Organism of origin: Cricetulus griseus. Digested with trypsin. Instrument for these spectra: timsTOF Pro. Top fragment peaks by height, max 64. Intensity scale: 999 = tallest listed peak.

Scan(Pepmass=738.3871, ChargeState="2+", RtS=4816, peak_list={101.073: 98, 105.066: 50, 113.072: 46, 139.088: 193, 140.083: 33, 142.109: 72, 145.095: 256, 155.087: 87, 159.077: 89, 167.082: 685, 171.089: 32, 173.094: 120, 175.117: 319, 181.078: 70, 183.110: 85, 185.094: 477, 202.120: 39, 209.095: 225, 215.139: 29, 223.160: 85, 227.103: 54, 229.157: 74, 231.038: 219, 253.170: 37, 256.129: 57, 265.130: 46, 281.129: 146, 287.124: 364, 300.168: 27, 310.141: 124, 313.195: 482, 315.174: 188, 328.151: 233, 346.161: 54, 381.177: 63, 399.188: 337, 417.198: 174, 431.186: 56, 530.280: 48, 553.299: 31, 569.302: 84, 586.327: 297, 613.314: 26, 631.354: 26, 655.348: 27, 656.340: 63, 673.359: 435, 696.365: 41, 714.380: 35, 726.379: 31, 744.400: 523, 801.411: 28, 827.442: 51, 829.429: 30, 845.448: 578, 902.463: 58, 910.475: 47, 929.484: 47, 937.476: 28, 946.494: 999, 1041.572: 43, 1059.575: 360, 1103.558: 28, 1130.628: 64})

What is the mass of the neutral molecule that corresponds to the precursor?
Neutral mass = 2 × (m/z − 1.00728) = 1474.760 Da.

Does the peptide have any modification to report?
Modified: yes (acetylation on the N-terminus).

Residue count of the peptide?
A total of 14 residues.

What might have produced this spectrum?
(ac)-TTTALTTASPSQVR
How sure: confident

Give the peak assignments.
159.08 int AS | 175.12 y1 | 215.14 int LT | 227.10 b2-H2O | 256.13 int ASP | 328.15 b3-H2O | 346.16 b3 | 399.19 b4-H2O | 417.20 b4 | 530.28 b5 | 569.30 y5-NH3 | 586.33 y5 | 613.31 b6-H2O | 655.35 y6-H2O | 656.34 y6-NH3 | 673.36 y6 | 726.38 y7-H2O | 744.40 y7 | 827.44 y8-H2O | 845.45 y8 | 946.49 y9 | 1041.57 y10-H2O | 1059.58 y10 | 1130.63 y11